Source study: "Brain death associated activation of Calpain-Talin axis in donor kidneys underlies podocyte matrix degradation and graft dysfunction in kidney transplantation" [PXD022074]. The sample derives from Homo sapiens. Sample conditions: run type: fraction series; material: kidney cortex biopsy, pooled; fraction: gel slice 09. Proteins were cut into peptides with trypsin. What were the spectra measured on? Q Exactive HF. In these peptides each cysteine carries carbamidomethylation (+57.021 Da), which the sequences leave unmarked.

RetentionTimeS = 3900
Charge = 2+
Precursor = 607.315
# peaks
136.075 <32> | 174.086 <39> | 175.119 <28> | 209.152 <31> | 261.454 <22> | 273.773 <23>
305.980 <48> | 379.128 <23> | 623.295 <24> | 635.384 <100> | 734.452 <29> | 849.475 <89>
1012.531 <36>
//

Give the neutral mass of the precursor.
In daltons, 1212.615, from (m/z − 1.00728) × 2.

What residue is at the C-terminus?
R = arginine.

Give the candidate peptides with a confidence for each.
NSYDVFSLLR - confident

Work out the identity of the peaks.
136.075,immonium Y
174.086,a2
175.119,y1
635.384,y5
734.452,y6
849.475,y7
1012.531,y8

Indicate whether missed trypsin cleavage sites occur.
There are none.

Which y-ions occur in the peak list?
y1, y5, y6, y7 and y8.

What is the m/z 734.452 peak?
m/z 734.452 is y6: the last 6 residues (VFSLLR), charge 1+.